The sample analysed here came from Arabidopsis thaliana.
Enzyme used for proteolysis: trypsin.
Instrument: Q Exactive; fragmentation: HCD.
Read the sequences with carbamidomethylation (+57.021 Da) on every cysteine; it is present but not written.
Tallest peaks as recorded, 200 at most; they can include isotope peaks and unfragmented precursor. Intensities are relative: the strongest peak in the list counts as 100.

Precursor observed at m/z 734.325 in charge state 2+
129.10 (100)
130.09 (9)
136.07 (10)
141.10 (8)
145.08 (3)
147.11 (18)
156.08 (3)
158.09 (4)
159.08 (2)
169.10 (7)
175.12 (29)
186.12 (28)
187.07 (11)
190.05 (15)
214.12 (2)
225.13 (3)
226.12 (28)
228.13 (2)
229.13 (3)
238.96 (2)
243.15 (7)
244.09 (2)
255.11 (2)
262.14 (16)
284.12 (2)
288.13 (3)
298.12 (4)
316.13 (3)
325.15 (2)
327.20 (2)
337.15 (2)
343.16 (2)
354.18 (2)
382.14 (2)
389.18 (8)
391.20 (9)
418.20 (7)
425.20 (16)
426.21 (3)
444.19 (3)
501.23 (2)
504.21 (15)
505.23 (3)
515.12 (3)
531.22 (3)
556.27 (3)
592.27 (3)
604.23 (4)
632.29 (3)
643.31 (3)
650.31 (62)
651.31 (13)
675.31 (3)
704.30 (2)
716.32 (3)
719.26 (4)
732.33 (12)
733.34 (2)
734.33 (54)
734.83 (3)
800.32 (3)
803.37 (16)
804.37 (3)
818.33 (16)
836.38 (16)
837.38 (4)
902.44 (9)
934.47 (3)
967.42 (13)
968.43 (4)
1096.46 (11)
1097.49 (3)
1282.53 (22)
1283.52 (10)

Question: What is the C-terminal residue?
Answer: Lysine, i.e. K.

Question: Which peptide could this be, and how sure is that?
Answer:
* GKGEEMGEPQYDK, 0.99

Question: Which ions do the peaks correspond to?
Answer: 129.10 -> y1-H2O, 650.31 -> y5, 734.33 -> parent^2, 186.12 -> b2, 226.12 -> b3-NH3, 1282.53 -> y11, 147.11 -> y1, 818.33 -> b8, 836.38 -> y7, 262.14 -> y2, 425.20 -> y3, 504.21 -> PQYD internal, 967.42 -> y8, 651.31 -> y5 isotope, 187.07 -> GE internal, 1096.46 -> y9, 1283.52 -> y11 isotope, 136.07 -> immonium Y, 130.09 -> y1-NH3, 389.18 -> PQY internal, 243.15 -> b3, 169.10 -> b2-NH3, 837.38 -> y7 isotope, 968.43 -> y8 isotope, 734.83 -> parent^2 isotope, 426.21 -> y3 isotope, 225.13 -> b3-H2O, 501.23 -> b5, 159.08 -> GE-CO internal, 284.12 -> GEP internal, 354.18 -> b4-H2O